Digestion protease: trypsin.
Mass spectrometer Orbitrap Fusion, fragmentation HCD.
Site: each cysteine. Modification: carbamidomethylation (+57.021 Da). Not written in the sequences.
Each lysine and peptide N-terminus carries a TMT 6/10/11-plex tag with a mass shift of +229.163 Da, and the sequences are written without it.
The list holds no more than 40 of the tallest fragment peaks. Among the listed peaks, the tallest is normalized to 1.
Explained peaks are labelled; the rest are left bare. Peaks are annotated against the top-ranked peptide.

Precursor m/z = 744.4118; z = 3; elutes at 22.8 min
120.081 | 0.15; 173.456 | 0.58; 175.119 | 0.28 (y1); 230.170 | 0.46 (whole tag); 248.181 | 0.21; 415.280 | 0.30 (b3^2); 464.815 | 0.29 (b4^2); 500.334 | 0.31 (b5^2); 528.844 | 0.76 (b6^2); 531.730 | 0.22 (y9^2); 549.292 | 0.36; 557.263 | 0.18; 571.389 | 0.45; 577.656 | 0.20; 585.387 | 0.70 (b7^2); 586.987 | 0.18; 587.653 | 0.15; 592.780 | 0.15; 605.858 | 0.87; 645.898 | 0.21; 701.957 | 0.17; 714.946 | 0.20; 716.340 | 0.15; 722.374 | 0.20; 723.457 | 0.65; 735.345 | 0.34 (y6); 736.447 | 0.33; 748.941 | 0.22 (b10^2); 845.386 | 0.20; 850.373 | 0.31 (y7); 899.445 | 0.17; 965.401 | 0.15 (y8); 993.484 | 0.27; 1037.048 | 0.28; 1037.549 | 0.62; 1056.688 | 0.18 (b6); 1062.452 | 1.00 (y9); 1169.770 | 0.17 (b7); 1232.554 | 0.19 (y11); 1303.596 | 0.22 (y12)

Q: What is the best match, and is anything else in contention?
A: LKEVAGLPDDCAVTER
Match confidence: confident

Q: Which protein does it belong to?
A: Mevalonate kinase (MVK, Q03426), residues 91 to 106.

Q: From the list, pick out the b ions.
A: b3, b4, b5, b6, b7 and b10.

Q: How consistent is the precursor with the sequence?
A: Taking 744.4084 as the calculated m/z, the error equals +4.6 ppm.

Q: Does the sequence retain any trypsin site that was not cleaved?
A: 1, namely after K2.